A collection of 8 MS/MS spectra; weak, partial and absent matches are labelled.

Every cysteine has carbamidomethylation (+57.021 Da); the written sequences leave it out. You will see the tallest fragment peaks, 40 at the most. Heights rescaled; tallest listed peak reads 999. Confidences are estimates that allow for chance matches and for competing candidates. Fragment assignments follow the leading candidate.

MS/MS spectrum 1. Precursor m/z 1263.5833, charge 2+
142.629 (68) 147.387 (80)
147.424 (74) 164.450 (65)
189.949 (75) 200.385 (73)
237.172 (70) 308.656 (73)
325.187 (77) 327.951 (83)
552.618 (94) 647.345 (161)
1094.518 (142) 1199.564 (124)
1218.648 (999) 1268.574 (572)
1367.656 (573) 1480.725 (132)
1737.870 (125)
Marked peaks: 647.345 -> y7+ | 1094.518 -> y11+ | 1268.574 -> y13+ +SS | 1367.656 -> y14+ +V | 1480.725 -> y15+ +L | 1737.870 -> y18+ +ADA
Candidates, best first:
#1 INDM(+15.99)NGQADALVSSGQFDSAGIGSR: fairly high, 90%
Precursor error: +2.7 ppm
Intensity explained: 47%
Protein: Spectrin alpha chain isoform X1 (LOC113494614, A0A7E5VKL6)
Species: Trichoplusia ni

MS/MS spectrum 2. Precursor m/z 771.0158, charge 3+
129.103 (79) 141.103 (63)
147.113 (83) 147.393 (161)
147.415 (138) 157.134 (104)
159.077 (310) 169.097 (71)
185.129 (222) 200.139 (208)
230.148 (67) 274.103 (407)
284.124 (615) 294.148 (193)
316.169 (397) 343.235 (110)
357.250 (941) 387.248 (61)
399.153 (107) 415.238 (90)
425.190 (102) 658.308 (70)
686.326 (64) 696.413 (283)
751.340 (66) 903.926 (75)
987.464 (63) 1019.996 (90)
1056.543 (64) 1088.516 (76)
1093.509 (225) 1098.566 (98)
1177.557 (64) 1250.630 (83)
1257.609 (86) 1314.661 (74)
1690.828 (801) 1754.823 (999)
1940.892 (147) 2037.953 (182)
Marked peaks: 147.113 -> y1+ +K | 294.148 -> y2+ +M(+15.99) | 425.190 -> y3+ +M | 1177.557 -> y10+ | 1754.823 -> y15+ | 1940.892 -> y17+ +AD | 2037.953 -> y18+ +P | 159.077 -> b2+ +TG | 274.103 -> b3+ +D | 129.103 -> y1-H2O+ | 230.148 -> y2-CH4SO+ | 1056.543 -> y9-CH4SO+ | 1690.828 -> y15-CH4SO+ | 284.124 -> int(DPA) | 399.153 -> int(DPAD)
Candidates, best first:
#1 TGDPADPNTQHGPQIDELMM(+15.99)K: fairly high, 85%
Precursor error: -0.0 ppm
Intensity explained: 52%
Protein: Retinal dehydrogenase 1-like (LOC113500921, A0A7E5WB64)
Species: Trichoplusia ni

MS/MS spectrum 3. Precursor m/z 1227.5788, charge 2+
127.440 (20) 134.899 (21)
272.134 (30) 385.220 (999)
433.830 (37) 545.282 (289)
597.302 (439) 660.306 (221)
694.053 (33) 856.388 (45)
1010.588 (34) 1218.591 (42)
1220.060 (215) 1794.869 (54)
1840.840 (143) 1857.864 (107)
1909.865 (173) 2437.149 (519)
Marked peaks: 545.282 -> y4+ | 660.306 -> y5+ +D | 1857.864 -> y16+ | 385.220 -> b3+ +RLD | 597.302 -> b5+ +PD | 856.388 -> b7+ +QM | 1794.869 -> b16+ | 1909.865 -> b17+ +D | 272.134 -> y2-NH3+ | 1840.840 -> y16-NH3+ | 1218.591 -> parent-H2O++
Candidates, best first:
#1 RLDPDQMPSPIQVMADDQQNR: fairly high, 90%
Precursor error: +0.1 ppm
Intensity explained: 74%

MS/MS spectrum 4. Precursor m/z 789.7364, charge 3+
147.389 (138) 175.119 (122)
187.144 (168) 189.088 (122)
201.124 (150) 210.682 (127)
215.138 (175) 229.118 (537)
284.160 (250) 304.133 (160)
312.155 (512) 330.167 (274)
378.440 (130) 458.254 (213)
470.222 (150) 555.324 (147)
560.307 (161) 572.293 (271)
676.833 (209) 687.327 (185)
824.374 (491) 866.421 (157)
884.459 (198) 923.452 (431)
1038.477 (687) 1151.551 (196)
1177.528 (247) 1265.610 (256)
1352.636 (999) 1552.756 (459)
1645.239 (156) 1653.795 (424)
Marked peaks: 175.119 -> y1+ +R | 458.254 -> y3+ +PW | 572.293 -> y4+ +N | 687.327 -> y5+ +D | 824.374 -> y6+ +H | 923.452 -> y7+ +V | 1038.477 -> y8+ +D | 1151.551 -> y9+ +L | 1265.610 -> y10+ +N | 1352.636 -> y11+ +S | 676.833 -> y11++ | 1552.756 -> y13+ +SL | 1653.795 -> y14+ +T | 229.118 -> b2+ +ID | 330.167 -> b3+ +T | 312.155 -> b3-H2O+ | 884.459 -> b9-H2O+ | 201.124 -> a2+ | 187.144 -> int(TL-CO) | 189.088 -> int(TS) | 215.138 -> int(TL)
Candidates, best first:
#1 IDTLSALTSLSNLDVHDNPWR: high, 99%
Precursor error: +0.3 ppm
Intensity explained: 80%

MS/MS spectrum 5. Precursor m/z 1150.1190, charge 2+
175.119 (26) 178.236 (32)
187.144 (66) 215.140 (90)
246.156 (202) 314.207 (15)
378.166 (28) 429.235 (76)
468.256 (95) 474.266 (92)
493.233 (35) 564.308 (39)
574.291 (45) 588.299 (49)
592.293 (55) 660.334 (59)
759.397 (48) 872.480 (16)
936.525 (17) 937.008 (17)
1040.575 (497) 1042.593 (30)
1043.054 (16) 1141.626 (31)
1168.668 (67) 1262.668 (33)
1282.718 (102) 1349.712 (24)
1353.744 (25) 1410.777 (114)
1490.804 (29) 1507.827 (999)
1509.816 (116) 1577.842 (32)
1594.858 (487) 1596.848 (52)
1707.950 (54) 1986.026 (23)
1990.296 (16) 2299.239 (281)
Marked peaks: 175.119 -> y1+ +R | 246.156 -> y2+ +A | 474.266 -> y4+ +ID | 660.334 -> y6+ +AD | 759.397 -> y7+ +V | 872.480 -> y8+ +I | 1040.575 -> y10+ +PA | 1168.668 -> y11+ +K | 1282.718 -> y12+ +N | 1353.744 -> y13+ +A | 1410.777 -> y14+ +G | 1507.827 -> y15+ +P | 1594.858 -> y16+ +S | 1707.950 -> y17+ +L | 1986.026 -> y19+ +DY | 1043.054 -> y20++ +V | 215.140 -> b2+ +TL | 314.207 -> b3+ +V | 429.235 -> b4+ +D | 592.293 -> b5+ +Y | 1490.804 -> y15-NH3+ | 1577.842 -> y16-NH3+ | 574.291 -> b5-H2O+ | 187.144 -> a2+ | 564.308 -> a5+ | 1141.626 -> parent-NH3++ | 2299.239 -> parent+ | 378.166 -> int(VDY) | 468.256 -> int(PGANK)
Candidates, best first:
#1 TLVDYLSPGANKPAIVADIDAR: high, 99%
Precursor error: +0.6 ppm
Intensity explained: 90%
Protein: Coatomer subunit epsilon (LOC113503389, A0A7E5WLW0)
Species: Trichoplusia ni

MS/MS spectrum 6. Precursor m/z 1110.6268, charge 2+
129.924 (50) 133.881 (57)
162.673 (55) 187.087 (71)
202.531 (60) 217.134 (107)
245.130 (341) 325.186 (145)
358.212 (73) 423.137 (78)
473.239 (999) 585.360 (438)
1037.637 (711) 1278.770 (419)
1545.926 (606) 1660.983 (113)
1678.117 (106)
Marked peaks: 585.360 -> y5+ | 1037.637 -> y9+ | 1278.770 -> y11+ +IQ | 1545.926 -> y14+ +PAV | 1660.983 -> y15+ +D | 217.134 -> int(PF-CO) | 245.130 -> int(PF) | 325.186 -> int(PQV) | 358.212 -> int(PFL) | 473.239 -> int(PFLD)
Candidates, best first:
#1 MAPFLDPAVIQPQVKPVLEK: fairly high, 90%
Precursor error: +0.1 ppm
Intensity explained: 89%

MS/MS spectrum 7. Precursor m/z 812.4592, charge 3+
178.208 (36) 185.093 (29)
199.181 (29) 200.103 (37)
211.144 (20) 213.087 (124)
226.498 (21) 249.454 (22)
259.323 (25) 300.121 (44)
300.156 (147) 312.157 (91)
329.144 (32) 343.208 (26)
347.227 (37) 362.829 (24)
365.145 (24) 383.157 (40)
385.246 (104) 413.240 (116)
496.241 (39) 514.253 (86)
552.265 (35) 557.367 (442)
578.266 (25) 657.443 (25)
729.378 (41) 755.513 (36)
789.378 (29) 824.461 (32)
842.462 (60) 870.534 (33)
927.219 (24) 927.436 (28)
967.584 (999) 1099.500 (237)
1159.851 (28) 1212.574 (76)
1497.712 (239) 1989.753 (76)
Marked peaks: 347.227 -> y3+ +TVK | 557.367 -> y5+ +PL | 755.513 -> y7+ +VV | 870.534 -> y8+ +D | 967.584 -> y9+ +P | 200.103 -> b2+ +AQ | 329.144 -> b3+ +E | 729.378 -> b7+ | 842.462 -> b8+ +I | 824.461 -> b8-H2O+ | 185.093 -> int(PD-CO) | 211.144 -> int(IP) | 213.087 -> int(PD) | 300.121 -> int(PDS) | 312.157 -> int(PDV) | 514.253 -> int(PDSTL)
Candidates, best first:
#1 AQETTVVIPDSTLIPDVVPLTVK: fairly high, 90%
Precursor error: -0.5 ppm
Intensity explained: 59%
Protein: Uncharacterized protein LOC113507609 isoform X1 (LOC113507609, A0A7E5X1H3)
Species: Trichoplusia ni

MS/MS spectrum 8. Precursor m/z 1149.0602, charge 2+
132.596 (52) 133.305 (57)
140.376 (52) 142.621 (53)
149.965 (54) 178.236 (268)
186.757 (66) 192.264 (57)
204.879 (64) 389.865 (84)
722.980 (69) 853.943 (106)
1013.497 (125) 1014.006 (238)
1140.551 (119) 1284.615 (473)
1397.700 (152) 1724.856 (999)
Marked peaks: 1284.615 -> y11+ | 1397.700 -> y12+ +L | 1724.856 -> y15+ +PTE | 1013.497 -> b10+ | 1140.551 -> parent-NH3++
Candidates, best first:
#1 VGDGPFPTELHDETGSLLQER: low, 60%

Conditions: Species in the dataset: Spodoptera frugiperda and Trichoplusia ni. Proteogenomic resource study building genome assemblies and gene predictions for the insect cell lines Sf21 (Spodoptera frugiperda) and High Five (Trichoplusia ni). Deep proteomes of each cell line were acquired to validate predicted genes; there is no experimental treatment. Protein cleavage by trypsin. Fragment peaks have been charge-reduced to 1+ wherever their charge could be determined.